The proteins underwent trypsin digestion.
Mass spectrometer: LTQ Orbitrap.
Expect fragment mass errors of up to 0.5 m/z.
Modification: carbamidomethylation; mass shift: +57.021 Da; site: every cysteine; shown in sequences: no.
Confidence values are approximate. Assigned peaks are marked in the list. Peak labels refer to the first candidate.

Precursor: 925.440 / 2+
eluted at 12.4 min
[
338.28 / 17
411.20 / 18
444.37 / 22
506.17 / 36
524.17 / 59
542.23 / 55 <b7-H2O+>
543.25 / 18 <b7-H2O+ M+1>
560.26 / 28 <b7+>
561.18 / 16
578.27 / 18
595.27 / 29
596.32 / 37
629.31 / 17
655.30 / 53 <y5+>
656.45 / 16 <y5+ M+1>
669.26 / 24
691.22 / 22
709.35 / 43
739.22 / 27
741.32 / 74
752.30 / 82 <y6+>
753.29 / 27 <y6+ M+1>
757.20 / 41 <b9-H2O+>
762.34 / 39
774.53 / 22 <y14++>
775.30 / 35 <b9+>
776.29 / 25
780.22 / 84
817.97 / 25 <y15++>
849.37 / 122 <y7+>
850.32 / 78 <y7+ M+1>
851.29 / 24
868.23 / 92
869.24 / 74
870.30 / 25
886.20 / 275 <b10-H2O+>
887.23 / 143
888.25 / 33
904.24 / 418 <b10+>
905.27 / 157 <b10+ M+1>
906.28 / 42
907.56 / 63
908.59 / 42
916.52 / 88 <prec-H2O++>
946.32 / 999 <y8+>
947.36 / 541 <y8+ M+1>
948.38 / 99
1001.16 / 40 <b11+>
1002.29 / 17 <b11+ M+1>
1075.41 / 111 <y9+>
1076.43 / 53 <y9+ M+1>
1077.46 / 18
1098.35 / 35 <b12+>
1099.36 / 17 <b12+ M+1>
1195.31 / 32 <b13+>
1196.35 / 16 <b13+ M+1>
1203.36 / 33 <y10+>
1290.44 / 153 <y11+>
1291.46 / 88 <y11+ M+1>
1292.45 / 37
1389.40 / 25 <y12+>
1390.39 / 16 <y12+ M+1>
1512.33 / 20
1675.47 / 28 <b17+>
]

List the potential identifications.
1) AGSSGTVSQEPPPPGYYR - 99%